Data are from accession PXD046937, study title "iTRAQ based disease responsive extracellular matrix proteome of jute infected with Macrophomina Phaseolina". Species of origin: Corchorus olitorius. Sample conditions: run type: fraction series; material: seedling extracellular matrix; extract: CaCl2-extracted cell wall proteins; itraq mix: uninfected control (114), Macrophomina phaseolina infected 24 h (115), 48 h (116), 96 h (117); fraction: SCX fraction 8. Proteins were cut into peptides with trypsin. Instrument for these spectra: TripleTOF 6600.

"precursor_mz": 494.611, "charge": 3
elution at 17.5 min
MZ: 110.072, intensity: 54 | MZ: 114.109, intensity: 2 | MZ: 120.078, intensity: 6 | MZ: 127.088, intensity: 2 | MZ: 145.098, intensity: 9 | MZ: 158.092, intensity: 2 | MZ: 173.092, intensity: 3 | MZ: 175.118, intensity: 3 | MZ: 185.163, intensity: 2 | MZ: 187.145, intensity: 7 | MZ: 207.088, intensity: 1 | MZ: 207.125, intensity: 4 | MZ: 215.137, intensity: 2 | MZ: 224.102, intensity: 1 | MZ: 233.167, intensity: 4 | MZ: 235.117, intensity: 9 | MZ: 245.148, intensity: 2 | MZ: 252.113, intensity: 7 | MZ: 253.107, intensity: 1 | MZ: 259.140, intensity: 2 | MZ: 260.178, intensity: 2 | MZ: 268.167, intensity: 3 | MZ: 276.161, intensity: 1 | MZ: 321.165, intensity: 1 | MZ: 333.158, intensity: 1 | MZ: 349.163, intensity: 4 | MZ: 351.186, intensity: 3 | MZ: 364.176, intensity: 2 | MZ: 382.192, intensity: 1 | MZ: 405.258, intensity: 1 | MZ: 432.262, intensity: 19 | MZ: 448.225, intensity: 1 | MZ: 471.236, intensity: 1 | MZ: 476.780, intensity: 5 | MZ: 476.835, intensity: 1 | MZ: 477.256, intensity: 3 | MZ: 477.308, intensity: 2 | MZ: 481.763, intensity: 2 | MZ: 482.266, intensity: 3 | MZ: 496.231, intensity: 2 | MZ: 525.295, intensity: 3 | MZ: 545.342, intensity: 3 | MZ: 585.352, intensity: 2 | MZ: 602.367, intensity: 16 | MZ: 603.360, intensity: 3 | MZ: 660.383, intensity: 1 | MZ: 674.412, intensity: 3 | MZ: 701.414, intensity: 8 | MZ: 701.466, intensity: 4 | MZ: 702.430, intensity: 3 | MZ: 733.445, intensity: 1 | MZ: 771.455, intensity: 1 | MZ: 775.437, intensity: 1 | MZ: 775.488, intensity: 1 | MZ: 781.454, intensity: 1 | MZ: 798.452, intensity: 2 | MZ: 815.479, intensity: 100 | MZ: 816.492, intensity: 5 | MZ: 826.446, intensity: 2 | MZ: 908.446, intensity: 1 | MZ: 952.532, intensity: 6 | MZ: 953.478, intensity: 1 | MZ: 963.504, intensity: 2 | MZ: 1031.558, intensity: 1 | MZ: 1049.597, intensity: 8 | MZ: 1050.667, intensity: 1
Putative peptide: ATIFPHNVGLGVTR, almost certain, 99%
Chemical formula: C67H108N20O18
Explained intensity: 83%
Cleavages seen: 10 of 13
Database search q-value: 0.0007
Species: Corchorus olitorius
Stretches of unproven order: A1-T2, I3-F4, G11-V12
Marked peaks:
y1	175.118
y2	276.161
y4	432.262
y5	545.342
y6	602.367
y7	701.414
y8	815.479
y9	952.532
y9++	476.780
y10	1049.597
y10++	525.295
b2	173.092
y1-NH3	158.092
y2-NH3	259.140
y6-NH3	585.352
y8-NH3	798.452
y10-H2O	1031.558
b3-H2O	268.167
b7-H2O++	382.192
a2	145.098
TI-CO internal	187.145
PH-CO internal	207.125
TI internal	215.137
PH internal	235.117
HN internal	252.113
PHN internal	349.163
PHNV internal	448.225
FPHN internal	496.231
immonium H	110.072
immonium F	120.078
y6 M+1	603.360
y8 M+1	816.492